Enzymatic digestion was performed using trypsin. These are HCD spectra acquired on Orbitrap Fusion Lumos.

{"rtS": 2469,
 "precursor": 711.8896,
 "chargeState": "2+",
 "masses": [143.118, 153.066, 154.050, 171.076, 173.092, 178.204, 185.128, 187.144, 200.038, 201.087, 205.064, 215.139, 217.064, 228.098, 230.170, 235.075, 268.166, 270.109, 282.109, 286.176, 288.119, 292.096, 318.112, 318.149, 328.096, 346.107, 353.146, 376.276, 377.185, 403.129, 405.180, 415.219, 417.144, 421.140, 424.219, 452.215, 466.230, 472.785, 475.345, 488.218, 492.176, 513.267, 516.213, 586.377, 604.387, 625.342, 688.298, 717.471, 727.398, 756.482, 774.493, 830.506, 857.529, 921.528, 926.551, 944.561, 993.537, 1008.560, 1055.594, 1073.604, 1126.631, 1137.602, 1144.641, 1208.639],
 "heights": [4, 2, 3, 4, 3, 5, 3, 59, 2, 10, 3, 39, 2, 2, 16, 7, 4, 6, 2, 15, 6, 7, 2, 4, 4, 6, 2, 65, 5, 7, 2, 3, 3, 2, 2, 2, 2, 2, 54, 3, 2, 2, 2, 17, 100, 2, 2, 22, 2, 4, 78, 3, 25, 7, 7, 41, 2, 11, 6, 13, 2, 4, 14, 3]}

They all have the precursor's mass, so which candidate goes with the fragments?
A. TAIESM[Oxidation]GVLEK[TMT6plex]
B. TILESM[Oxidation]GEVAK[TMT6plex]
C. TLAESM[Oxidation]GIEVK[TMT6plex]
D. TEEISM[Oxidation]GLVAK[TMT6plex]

It is C, TLAESM[Oxidation]GIEVK[TMT6plex]. Matched b and y ion counts: 9 for A, 3 for B, 12 for C and 1 for D.

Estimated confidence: high
Labelled peaks:
mz,ion
173.092,int(AE-CO)
185.128,int(LA)
187.144,a2
201.087,int(AE)
205.064,int(M[Oxidation]G)
215.139,b2
217.064,int(SM[Oxidation]-H2O)
230.170,cleaved tag
235.075,int(SM[Oxidation])
268.166,b3-H2O
270.109,int(AES-H2O)
286.176,b3
288.119,int(AES)
292.096,int(SM[Oxidation]G)
318.149,int(M[Oxidation]GI)
376.276,y1
405.180,int(SM[Oxidation]GI)
415.219,b4
421.140,int(ESM[Oxidation]G)
475.345,y2
586.377,y3-H2O
604.387,y3
688.298,b7-H2O
717.471,y4
756.482,y5-H2O
774.493,y5
857.529,y6-CH4SO
921.528,y6
944.561,y7-CH4SO
1008.560,y7
1073.604,y8-CH4SO
1137.602,y8
1144.641,y9-CH4SO
1208.639,y9